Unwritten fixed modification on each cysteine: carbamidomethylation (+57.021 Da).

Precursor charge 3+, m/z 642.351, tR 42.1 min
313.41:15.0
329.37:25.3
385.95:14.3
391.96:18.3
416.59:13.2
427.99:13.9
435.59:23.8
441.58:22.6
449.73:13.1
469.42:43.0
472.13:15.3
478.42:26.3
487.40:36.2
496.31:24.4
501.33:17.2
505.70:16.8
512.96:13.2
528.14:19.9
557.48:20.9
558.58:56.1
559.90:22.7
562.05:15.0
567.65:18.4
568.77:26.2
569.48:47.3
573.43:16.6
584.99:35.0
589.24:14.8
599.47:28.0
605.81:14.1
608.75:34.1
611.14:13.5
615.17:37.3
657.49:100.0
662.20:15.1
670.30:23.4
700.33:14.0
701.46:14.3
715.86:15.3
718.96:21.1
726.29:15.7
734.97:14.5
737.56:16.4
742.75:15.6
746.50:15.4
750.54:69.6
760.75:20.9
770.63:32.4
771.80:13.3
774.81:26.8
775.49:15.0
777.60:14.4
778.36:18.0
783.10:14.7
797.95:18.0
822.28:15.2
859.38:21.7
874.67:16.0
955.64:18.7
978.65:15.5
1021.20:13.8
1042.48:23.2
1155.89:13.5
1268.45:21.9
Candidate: GDRYSM(ox)QTSLIVAALKR
Certainty: confident, 99%
Theoretical neutral mass: 1924.0200 Da
Explained intensity: 33%
Bonds covered: 8 of 16
Protein's organism: Mus musculus
Observed mass: 1924.031 Da
Marked peaks:
* 329.37 = y6^2 or b3
* 385.95 = y7^2
* 427.99 = b7^2
* 469.42 = y4-18 or b8-18^2
* 478.42 = b8^2
* 487.40 = y4
* 512.96 = b9-18^2
* 558.58 = y5
* 569.48 = b10-18^2
* 657.49 = y6
* 726.29 = b6
* 746.50 = b14-18^2
* 770.63 = y7
* 771.80 = y7 13C
* 1042.48 = b9

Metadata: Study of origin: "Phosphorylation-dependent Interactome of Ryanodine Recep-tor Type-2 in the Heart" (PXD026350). Source species: Mus musculus. The sample: material: heart ventricle lysate. Proteolysis: trypsin. Peptides were fragmented with CID and the spectra were recorded on LTQ Orbitrap Discovery. Low-resolution MS/MS; allow 0.5 m/z on fragment masses.